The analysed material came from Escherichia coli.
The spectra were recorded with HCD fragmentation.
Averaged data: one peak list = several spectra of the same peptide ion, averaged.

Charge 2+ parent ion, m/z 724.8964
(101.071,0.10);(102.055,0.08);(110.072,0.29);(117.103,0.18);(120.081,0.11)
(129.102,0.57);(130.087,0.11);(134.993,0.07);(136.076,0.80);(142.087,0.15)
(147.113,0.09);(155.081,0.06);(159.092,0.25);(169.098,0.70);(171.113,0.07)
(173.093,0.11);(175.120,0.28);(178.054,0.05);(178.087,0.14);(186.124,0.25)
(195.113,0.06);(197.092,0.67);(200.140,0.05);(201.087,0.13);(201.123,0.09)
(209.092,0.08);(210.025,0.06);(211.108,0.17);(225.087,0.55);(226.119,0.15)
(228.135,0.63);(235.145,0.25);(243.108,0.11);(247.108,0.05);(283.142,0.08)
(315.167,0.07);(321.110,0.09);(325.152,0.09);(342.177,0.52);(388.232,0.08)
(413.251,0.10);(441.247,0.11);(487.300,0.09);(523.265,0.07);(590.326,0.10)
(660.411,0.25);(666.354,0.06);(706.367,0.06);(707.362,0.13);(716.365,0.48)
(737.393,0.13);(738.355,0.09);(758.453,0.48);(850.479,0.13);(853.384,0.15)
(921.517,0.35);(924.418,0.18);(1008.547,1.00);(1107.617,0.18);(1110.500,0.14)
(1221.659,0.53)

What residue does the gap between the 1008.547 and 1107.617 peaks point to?
The gap is 99.070, which matches valine (V), residue mass 99.068.

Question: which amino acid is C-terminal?
R (arginine).

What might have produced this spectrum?
VQNVSYGTIVNVR [confident]

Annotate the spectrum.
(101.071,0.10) immonium Q;(102.055,0.08) ?;(110.072,0.29) ?;(117.103,0.18) ?;(120.081,0.11) ?
(129.102,0.57) ?;(130.087,0.11) ?;(134.993,0.07) ?;(136.076,0.80) immonium Y;(142.087,0.15) ?
(147.113,0.09) ?;(155.081,0.06) ?;(159.092,0.25) ?;(169.098,0.70) ?;(171.113,0.07) ?
(173.093,0.11) ?;(175.120,0.28) y1;(178.054,0.05) ?;(178.087,0.14) ?;(186.124,0.25) ?
(195.113,0.06) ?;(197.092,0.67) ?;(200.140,0.05) a2;(201.087,0.13) ?;(201.123,0.09) ?
(209.092,0.08) ?;(210.025,0.06) ?;(211.108,0.17) b2-NH3;(225.087,0.55) ?;(226.119,0.15) ?
(228.135,0.63) b2;(235.145,0.25) ?;(243.108,0.11) internal QN;(247.108,0.05) ?;(283.142,0.08) ?
(315.167,0.07) ?;(321.110,0.09) ?;(325.152,0.09) b3-NH3;(342.177,0.52) b3;(388.232,0.08) y3
(413.251,0.10) a4;(441.247,0.11) b4;(487.300,0.09) y4;(523.265,0.07) ?;(590.326,0.10) ?
(660.411,0.25) ?;(666.354,0.06) y12-H2O 2+;(706.367,0.06) ?;(707.362,0.13) ?;(716.365,0.48) ?
(737.393,0.13) ?;(738.355,0.09) ?;(758.453,0.48) y7;(850.479,0.13) ?;(853.384,0.15) ?
(921.517,0.35) y8;(924.418,0.18) ?;(1008.547,1.00) y9;(1107.617,0.18) y10;(1110.500,0.14) ?
(1221.659,0.53) y11

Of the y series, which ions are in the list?
y1, y3, y4, y7, y8, y9, y10 and y11.

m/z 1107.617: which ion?
The peak at m/z 1107.617 is the ion y10, which here means the last 10 residues (VSYGTIVNVR), charge 1+.

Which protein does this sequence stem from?
Outer membrane lipoprotein SlyB (slyB, P0A905), residues 37 to 49.

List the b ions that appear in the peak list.
b2, b3 and b4.